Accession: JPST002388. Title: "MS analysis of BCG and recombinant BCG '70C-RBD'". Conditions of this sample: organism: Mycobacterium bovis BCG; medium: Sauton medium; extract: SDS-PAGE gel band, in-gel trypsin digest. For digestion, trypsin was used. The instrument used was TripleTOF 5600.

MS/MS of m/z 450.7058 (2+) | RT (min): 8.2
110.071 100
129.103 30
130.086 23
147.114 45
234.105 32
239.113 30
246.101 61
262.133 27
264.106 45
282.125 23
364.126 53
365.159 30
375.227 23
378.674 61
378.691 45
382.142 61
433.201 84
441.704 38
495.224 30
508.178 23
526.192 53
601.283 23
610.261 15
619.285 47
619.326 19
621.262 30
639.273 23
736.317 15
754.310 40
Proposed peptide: GSHEDIDK
How sure: 0.99
Monoisotopic mass: 899.3985 Da
Mass error: -1.6 ppm
Backbone bonds with an ion: 5 of 7
Stretches of unproven order: G1-S2, E4-D5
Assigned peaks: 110.071: H immonium, 378.674: y6^2+, 526.192: b5, 619.285: y5, 147.114: y1, 264.106: b3-H2O, 754.310: b7, 441.704: precursor-H2O^2+, 129.103: y1-H2O, 495.224: internal HEDI, 621.262: b6-H2O, 375.227: y3, 282.125: b3, 508.178: b5-H2O, 639.273: b6, 130.086: y1-NH3, 601.283: y5-H2O